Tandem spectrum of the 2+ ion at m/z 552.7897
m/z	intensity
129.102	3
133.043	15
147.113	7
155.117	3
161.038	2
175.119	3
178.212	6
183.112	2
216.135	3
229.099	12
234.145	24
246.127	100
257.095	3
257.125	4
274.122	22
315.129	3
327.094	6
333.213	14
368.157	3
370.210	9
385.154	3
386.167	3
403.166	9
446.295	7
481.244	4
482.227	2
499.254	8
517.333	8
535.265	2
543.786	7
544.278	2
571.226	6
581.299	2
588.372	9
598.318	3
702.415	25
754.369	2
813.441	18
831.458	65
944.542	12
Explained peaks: 147.11 = y(1), 234.15 = y(2), 333.21 = y(3), 446.30 = y(4), 517.33 = y(5), 588.37 = y(6), 702.42 = y(7), 831.46 = y(8), 944.54 = y(9), 274.12 = b(2), 403.17 = b(3), 129.10 = y(1)-H2O, 216.14 = y(2)-H2O, 813.44 = y(8)-H2O, 385.15 = b(3)-H2O, 133.04 = a(1), 246.13 = a(2), 543.79 = p-H2O(2+), 544.28 = p-NH3(2+), 257.13 = int. NAA, 315.13 = int. ENA, 370.21 = int. NAAL, 386.17 = int. ENAA
Best candidate: C(+57.02)LENAALVSK
Posterior probability: 0.99
Modified residues: carbamidomethylation on C1
Precursor error: +0.3 ppm
Share of listed intensity explained: 84%
Backbone bonds with an ion: 9 of 9
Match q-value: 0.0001
Observed mass: 1103.565 Da
Order not fixed by the main ion series: none

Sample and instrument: The study covers Spodoptera frugiperda and Trichoplusia ni. Proteolysis was carried out with trypsin. The peak lists were processed by MaxQuant, which moves fragments of known charge to their 1+ m/z.